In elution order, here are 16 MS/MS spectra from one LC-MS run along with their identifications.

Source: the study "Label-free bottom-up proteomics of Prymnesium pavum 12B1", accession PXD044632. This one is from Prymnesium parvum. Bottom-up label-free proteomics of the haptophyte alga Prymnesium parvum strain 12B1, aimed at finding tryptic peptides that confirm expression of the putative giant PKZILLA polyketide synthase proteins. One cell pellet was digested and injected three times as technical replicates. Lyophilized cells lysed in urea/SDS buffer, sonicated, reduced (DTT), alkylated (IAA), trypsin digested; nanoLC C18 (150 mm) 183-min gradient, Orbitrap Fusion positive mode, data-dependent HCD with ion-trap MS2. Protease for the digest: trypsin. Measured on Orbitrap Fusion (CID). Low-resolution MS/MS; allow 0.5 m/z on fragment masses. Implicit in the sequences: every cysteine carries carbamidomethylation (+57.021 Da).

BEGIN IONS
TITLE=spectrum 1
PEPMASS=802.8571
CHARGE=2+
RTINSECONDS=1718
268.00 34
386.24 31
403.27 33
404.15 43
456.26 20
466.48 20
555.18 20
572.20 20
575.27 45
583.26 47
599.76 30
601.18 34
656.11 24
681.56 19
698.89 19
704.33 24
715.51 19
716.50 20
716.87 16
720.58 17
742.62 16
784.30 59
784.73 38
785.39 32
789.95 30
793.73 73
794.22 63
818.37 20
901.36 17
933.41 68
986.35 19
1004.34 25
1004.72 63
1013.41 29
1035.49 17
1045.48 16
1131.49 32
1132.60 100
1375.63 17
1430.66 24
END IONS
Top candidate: ASANEQADNETAEVR
ID confidence: 0.99
Bond coverage: 10 of 14 | From protein: Uncharacterized protein (AB1Y20_022428, A0AB34JJD1) | Order not shown by the fragments: A1-A3, N4-E5, E13-V14
Matched peaks: [(403.27, "y3"), (456.26, "b5-NH3 or y4-H2O"), (575.27, "y5"), (583.26, "b6-H2O"), (601.18, "b6"), (704.33, "y6"), (793.73, "precursor-H2O++"), (818.37, "y7"), (901.36, "b9"), (933.41, "y8"), (986.35, "y9-H2O"), (1004.72, "y9"), (1013.41, "b10-NH3"), (1131.49, "b11"), (1132.60, "y10"), (1375.63, "y12"), (1430.66, "b14")]

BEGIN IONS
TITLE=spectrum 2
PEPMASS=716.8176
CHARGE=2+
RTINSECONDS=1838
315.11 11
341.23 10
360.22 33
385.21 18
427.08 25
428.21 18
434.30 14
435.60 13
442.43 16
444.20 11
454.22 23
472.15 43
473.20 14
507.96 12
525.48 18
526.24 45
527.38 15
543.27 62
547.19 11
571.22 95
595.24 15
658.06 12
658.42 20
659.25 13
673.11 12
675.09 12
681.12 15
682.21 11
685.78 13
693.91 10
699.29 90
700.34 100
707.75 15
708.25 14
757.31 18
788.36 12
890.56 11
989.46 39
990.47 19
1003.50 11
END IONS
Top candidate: ATAAEMAESEGTHK
ID confidence: 0.99
Bond coverage: 7 of 13 | From protein: cysteine--tRNA ligase (AB1Y20_019491, A0AB34JUA8) | Order not shown by the fragments: A1-A3, M6-E8, T12-K14
Matched peaks: [(315.11, "b4"), (385.21, "y3"), (442.43, "y4"), (444.20, "b5"), (547.19, "a6"), (571.22, "y5"), (595.24, "y11++"), (658.42, "y6"), (707.75, "precursor-H2O++"), (757.31, "b8-H2O"), (989.46, "y9"), (990.47, "y9 isotope")]

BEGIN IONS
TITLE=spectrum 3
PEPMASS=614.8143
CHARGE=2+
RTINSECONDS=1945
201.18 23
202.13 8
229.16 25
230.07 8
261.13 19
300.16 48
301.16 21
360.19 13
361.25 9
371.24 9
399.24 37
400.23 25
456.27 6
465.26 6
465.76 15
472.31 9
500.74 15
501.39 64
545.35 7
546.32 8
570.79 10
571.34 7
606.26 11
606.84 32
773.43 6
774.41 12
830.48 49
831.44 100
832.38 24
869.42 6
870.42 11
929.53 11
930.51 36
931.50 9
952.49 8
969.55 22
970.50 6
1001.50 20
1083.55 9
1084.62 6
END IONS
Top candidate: DIAVGNNGQVNK
ID confidence: 0.99
Bond coverage: 7 of 11 | From protein: VCBS repeat-containing protein (AB1Y20_021665, A0AB34JKC1) | Order not shown by the fragments: D1-I2, G8-Q9, N11-K12
Matched peaks: [(201.18, "a2"), (229.16, "b2"), (261.13, "y2"), (300.16, "b3"), (360.19, "y3"), (371.24, "a4"), (399.24, "b4"), (456.27, "b5"), (465.26, "y9++"), (500.74, "y10++"), (545.35, "y5"), (773.43, "y7"), (830.48, "y8"), (869.42, "b9"), (929.53, "y9")]

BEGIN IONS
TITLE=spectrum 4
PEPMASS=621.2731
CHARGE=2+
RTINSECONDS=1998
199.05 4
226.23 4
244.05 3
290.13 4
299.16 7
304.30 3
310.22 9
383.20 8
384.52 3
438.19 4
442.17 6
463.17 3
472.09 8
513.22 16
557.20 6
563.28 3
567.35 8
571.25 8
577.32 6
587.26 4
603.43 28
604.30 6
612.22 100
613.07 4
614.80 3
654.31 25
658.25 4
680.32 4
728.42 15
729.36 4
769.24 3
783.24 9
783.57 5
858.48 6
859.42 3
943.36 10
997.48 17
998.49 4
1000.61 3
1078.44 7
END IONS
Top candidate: QGLCESEQYK
ID confidence: 0.99
Bond coverage: 7 of 9 | From protein: ShKT domain-containing protein (AB1Y20_020668, A0AB34JY15) | Order not shown by the fragments: G2-L3, Y9-K10
Matched peaks: [(299.16, "b3"), (310.22, "y2"), (383.20, "y6-H2O++"), (438.19, "y3"), (442.17, "b4-NH3"), (472.09, "y7++"), (557.20, "y9++"), (567.35, "y4"), (571.25, "b5-NH3"), (612.22, "precursor-H2O++"), (654.31, "y5"), (658.25, "b6-NH3"), (783.24, "y6"), (943.36, "y7"), (1078.44, "b9-NH3")]

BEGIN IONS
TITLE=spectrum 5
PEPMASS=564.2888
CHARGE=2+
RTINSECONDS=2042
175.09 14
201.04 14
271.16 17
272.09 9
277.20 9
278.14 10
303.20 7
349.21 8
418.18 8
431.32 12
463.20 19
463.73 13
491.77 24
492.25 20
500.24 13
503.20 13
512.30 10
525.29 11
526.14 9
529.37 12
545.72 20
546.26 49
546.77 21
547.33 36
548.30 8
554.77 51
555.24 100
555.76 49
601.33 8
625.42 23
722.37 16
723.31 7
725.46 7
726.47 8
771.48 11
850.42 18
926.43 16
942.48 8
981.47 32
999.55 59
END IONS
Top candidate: KGTTDIYAMK
ID confidence: 0.99
Bond coverage: 7 of 9 | From protein: Non-specific serine/threonine protein kinase (AB1Y20_003527, A0AB34J709) | Order not shown by the fragments: T3-D5
Matched peaks: [(278.14, "y2"), (349.21, "y3"), (500.24, "y9++"), (503.20, "b5"), (512.30, "y4"), (555.24, "precursor-H2O++"), (625.42, "y5"), (722.37, "y6-H2O"), (850.42, "b8"), (942.48, "y8"), (981.47, "b9"), (999.55, "y9")]

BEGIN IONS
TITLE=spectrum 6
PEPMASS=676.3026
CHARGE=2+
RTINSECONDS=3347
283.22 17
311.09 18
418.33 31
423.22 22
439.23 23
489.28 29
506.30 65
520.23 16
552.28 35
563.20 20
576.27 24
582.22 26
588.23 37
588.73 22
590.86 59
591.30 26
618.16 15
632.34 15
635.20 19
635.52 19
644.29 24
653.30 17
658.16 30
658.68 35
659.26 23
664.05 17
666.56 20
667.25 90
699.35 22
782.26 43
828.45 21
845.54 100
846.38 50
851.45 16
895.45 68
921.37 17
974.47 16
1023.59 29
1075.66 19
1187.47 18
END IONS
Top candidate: EAGAQLM[+15.9949]EPMMK
ID confidence: 0.99
Bond coverage: 6 of 11 | From protein: Elongation factor G, mitochondrial (AB1Y20_018952, A0AB34JSS2) | Order not shown by the fragments: E1-A2, G3-A4, P9-K12
Matched peaks: [(311.09, "b4-H2O"), (439.23, "b5-H2O"), (489.28, "y4-NH3"), (506.30, "y4"), (552.28, "b6-H2O"), (576.27, "y10++"), (635.20, "y5"), (667.25, "precursor-H2O++"), (699.35, "b7-H2O"), (782.26, "y6"), (828.45, "b8-H2O"), (895.45, "y7"), (1023.59, "y8"), (1187.47, "b11-H2O")]

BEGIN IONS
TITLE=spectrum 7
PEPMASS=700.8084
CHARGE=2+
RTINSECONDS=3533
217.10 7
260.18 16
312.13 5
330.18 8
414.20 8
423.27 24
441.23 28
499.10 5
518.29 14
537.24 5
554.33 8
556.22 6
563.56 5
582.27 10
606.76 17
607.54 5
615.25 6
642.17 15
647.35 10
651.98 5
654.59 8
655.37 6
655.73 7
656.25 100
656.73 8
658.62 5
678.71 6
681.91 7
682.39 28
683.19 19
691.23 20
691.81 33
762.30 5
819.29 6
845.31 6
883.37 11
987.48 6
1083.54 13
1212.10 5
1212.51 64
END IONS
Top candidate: LANDPADGEAEEVA
ID confidence: 0.90
Bond coverage: 6 of 13 | From protein: Uncharacterized protein (AB1Y20_016408, A0AB34IF34) | Order not shown by the fragments: L1-D4, P5-A6, D7-G8, A10-E11, V13-A14
Matched peaks: [(414.20, "b4"), (518.29, "y5"), (554.33, "a6"), (582.27, "b6"), (647.35, "y6"), (691.81, "precursor-H2O++"), (819.29, "y8"), (883.37, "b9"), (987.48, "y10"), (1083.54, "b11"), (1212.51, "b12")]

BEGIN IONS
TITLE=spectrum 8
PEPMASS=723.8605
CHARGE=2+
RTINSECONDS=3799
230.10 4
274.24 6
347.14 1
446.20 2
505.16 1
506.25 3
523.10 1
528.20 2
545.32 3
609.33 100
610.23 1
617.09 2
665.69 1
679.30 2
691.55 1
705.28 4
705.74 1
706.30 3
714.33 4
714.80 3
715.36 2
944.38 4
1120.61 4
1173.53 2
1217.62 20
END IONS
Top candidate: TQPPAYTGEIDVR
ID confidence: 0.90
Bond coverage: 3 of 12 | From protein: Calmodulin (AB1Y20_001329, A0AB34KD48) | Order not shown by the fragments: T1-Q2, P4-D11, V12-R13
Matched peaks: [(230.10, "b2"), (274.24, "y2"), (609.33, "y11++"), (714.80, "precursor-H2O++"), (1120.61, "y10"), (1173.53, "b11"), (1217.62, "y11")]

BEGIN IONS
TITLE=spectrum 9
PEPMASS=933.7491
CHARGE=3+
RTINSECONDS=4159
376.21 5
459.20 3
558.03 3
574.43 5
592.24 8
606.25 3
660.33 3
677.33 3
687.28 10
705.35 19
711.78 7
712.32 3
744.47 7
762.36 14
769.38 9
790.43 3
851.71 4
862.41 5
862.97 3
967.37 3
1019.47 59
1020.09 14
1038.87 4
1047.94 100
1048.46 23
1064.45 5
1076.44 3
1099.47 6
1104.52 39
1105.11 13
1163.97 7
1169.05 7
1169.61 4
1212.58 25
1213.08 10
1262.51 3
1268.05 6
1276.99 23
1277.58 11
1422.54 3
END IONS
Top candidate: FVESELGPGCSVDTKENCSADQLEK
ID confidence: 0.99
Bond coverage: 11 of 24 | From protein: Thioredoxin domain-containing protein (AB1Y20_015587, A0AB34JY72) | Order not shown by the fragments: F1-V2, P8-C10, S11-V12, T14-E16, N17-C18, S19-K25
Matched peaks: [(376.21, "b3"), (592.24, "b5"), (677.33, "a6"), (687.28, "b6-H2O"), (705.35, "b6"), (711.78, "y12++"), (762.36, "b7"), (769.38, "y13++"), (790.43, "y7"), (851.71, "y23+++"), (862.41, "y15++"), (1019.47, "y18++"), (1047.94, "y19++"), (1064.45, "y9"), (1076.44, "b10"), (1104.52, "y20++"), (1169.05, "y21++"), (1212.58, "y22++"), (1268.05, "y23-H2O++"), (1276.99, "y23++"), (1422.54, "y12")]

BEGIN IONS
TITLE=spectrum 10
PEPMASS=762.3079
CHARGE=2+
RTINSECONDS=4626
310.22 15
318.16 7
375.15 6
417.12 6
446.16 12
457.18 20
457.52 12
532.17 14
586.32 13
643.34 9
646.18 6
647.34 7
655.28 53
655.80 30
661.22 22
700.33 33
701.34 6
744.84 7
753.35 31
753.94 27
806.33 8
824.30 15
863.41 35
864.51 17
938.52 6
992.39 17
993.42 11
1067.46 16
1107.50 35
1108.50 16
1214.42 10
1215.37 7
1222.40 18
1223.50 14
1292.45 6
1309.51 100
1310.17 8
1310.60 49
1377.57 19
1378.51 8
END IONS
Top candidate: DVSDDEYNEFYK
ID confidence: 0.99
Bond coverage: 10 of 11 | From protein: Histidine kinase/HSP90-like ATPase domain-containing protein (AB1Y20_002618, A0AB34JB56) | Order not shown by the fragments: D1-V2
Matched peaks: [(310.22, "y2"), (417.12, "b4"), (457.18, "y3"), (532.17, "b5"), (586.32, "y4"), (643.34, "b6-H2O"), (646.18, "y10-H2O++"), (655.28, "y10++"), (661.22, "b6"), (700.33, "y5"), (701.34, "y5 isotope"), (753.35, "precursor-H2O++"), (806.33, "b7-H2O"), (824.30, "b7"), (863.41, "y6"), (864.51, "y6 isotope"), (938.52, "b8"), (992.39, "y7"), (993.42, "y7 isotope"), (1067.46, "b9"), (1107.50, "y8"), (1108.50, "y8 isotope"), (1214.42, "b10"), (1215.37, "b10 isotope"), (1222.40, "y9"), (1223.50, "y9 isotope"), (1292.45, "y10-NH3"), (1309.51, "y10"), (1377.57, "b11"), (1378.51, "b11 isotope")]

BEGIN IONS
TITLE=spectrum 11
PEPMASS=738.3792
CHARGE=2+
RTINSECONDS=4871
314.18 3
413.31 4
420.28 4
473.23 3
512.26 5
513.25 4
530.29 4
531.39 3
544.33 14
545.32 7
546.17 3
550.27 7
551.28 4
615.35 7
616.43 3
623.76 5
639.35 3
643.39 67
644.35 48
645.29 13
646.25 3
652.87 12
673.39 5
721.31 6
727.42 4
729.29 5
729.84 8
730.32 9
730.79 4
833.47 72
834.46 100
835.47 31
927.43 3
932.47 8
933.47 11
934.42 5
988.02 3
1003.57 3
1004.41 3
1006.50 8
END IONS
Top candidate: MVIEAVPSVEM[+15.9949]VR
ID confidence: 0.90
Bond coverage: 4 of 12 | From protein: glutamate-1-semialdehyde 2,1-aminomutase (AB1Y20_012004, A0AB34IPD1) | Order not shown by the fragments: M1-E4, P7-V9, E10-R13
Matched peaks: [(473.23, "b4"), (544.33, "b5"), (550.27, "y4"), (615.35, "a6"), (643.39, "b6"), (730.32, "precursor-NH3++"), (833.47, "y7"), (932.47, "y8"), (1003.57, "y9")]

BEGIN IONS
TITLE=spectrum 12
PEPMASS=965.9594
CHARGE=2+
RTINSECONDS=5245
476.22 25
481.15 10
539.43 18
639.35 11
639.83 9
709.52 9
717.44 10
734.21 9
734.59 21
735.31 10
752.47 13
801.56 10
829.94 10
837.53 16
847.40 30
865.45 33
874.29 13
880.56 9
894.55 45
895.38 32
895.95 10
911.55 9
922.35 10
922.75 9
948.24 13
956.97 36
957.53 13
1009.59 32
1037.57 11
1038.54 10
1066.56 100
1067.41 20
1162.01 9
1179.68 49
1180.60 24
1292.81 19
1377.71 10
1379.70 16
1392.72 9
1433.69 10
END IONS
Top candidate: FAM[+15.9949]DASILGDGPTYTVTR
ID confidence: 0.99
Bond coverage: 9 of 17 | From protein: Uncharacterized protein (AB1Y20_004627, A0AB34IZB9) | Order not shown by the fragments: F1-D4, P12-Y14, T15-R18
Matched peaks: [(476.22, "y4"), (481.15, "b4"), (639.35, "b6 or y5"), (752.47, "b7"), (837.53, "y7"), (847.40, "b8-H2O"), (865.45, "b8"), (894.55, "y8"), (895.38, "y8 isotope"), (956.97, "precursor-H2O++"), (1009.59, "y9"), (1037.57, "b10"), (1066.56, "y10"), (1067.41, "y10 isotope"), (1179.68, "y11"), (1180.60, "y11 isotope"), (1292.81, "y12"), (1379.70, "y13")]

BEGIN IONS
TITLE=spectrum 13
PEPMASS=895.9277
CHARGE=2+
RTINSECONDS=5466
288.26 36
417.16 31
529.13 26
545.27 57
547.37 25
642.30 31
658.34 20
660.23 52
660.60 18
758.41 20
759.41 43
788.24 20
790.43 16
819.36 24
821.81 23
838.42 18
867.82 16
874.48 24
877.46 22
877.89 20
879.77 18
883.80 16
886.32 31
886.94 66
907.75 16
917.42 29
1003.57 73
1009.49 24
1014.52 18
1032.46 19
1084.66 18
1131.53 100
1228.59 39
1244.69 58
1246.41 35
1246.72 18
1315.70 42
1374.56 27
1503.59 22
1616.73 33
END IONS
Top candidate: DTQMALQEDTLQELR
ID confidence: 0.99
Bond coverage: 12 of 14 | From protein: Protein kinase domain-containing protein (AB1Y20_015849, A0AB34K454) | Order not shown by the fragments: T2-M4
Matched peaks: [(288.26, "y2"), (417.16, "y3"), (529.13, "b5-H2O"), (545.27, "y4"), (547.37, "b5"), (642.30, "b6-H2O"), (658.34, "y5"), (660.23, "b6"), (759.41, "y6"), (788.24, "b7"), (838.42, "y14++"), (874.48, "y7"), (886.94, "precursor-H2O++"), (917.42, "b8"), (1003.57, "y8"), (1014.52, "b9-H2O"), (1032.46, "b9"), (1131.53, "y9"), (1228.59, "b11-H2O"), (1244.69, "y10"), (1246.41, "b11"), (1315.70, "y11"), (1374.56, "b12"), (1503.59, "b13"), (1616.73, "b14")]

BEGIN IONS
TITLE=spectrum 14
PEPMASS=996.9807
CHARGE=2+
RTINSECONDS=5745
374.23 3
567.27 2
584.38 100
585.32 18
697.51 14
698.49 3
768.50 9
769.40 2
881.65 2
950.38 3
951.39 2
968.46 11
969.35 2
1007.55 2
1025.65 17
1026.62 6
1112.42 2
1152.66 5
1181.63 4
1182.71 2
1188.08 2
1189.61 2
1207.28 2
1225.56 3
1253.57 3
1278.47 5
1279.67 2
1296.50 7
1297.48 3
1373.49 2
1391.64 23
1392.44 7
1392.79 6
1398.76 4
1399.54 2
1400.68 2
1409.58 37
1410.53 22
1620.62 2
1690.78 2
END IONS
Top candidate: TFCDAGCGVGSLAIPLAQR
ID confidence: 0.99
Bond coverage: 9 of 18 | From protein: Magnesium-protoporphyrin IX methyltransferase C-terminal domain-containing protein (AB1Y20_005546, A0AB34J4K5) | Order not shown by the fragments: T1-A5, G6-C7, G8-V9, G10-S11, P15-L16, Q18-R19
Matched peaks: [(374.23, "y3"), (584.38, "y5"), (585.32, "y5 isotope"), (697.51, "y6"), (698.49, "y6 isotope"), (768.50, "y7"), (769.40, "y7 isotope"), (881.65, "y8"), (950.38, "b9-H2O"), (951.39, "b9-H2O isotope"), (968.46, "b9 or y9"), (1025.65, "y10"), (1026.62, "y10 isotope"), (1112.42, "b11"), (1181.63, "y12"), (1182.71, "y12 isotope"), (1225.56, "b12"), (1278.47, "b13-H2O"), (1279.67, "b13-H2O isotope"), (1296.50, "b13"), (1297.48, "b13 isotope"), (1391.64, "b14-H2O"), (1398.76, "y14"), (1409.58, "b14"), (1410.53, "b14 isotope"), (1690.78, "b17")]

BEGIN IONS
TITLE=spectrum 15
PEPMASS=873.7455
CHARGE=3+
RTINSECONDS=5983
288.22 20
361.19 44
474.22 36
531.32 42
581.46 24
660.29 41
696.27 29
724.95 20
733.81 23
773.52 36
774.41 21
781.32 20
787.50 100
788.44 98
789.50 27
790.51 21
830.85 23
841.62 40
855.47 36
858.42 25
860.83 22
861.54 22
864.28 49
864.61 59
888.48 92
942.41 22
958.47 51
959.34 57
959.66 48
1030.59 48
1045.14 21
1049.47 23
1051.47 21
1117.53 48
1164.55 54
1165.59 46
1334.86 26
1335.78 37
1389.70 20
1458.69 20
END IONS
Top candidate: LSSTHLGLSCDETTSAADLEAVWR
ID confidence: 0.90
Bond coverage: 10 of 23 | From protein: Glycine cleavage system P protein (AB1Y20_017002, A0AB34I7M3) | Order not shown by the fragments: L1-S3, T4-G7, L8-D11, E12-T14, L19-E20, A21-V22, W23-R24
Matched peaks: [(288.22, "b3"), (361.19, "y2"), (531.32, "y4"), (660.29, "y5 or y12++"), (696.27, "b7"), (724.95, "y13++"), (773.52, "y6"), (774.41, "y6 isotope"), (781.32, "a8"), (830.85, "b16++"), (888.48, "y7"), (942.41, "y8-NH3"), (959.34, "y8"), (1030.59, "y9"), (1045.14, "b20++"), (1117.53, "y10")]

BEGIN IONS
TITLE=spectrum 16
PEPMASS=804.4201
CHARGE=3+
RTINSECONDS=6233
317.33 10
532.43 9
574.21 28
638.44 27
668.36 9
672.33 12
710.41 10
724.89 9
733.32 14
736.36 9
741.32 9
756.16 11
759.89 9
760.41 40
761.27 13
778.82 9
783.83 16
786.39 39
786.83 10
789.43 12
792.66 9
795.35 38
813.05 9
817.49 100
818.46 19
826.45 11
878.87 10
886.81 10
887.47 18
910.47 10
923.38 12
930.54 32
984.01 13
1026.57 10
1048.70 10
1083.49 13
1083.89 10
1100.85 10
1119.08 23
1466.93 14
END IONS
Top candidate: KLPNDELLLDQTTLGWEQAAR
ID confidence: 0.90
Bond coverage: 9 of 20 | From protein: Uncharacterized protein (AB1Y20_016686, A0AB34IAK7) | Order not shown by the fragments: K1-L8, L9-T13
Matched peaks: [(317.33, "y3"), (574.21, "y5"), (741.32, "b13++"), (760.41, "y6"), (761.27, "y6 isotope"), (817.49, "y7"), (818.46, "y7 isotope"), (826.45, "b15++"), (910.47, "b16-H2O++"), (923.38, "b8"), (930.54, "y8"), (984.01, "b17++"), (1083.49, "b19++"), (1119.08, "b20++")]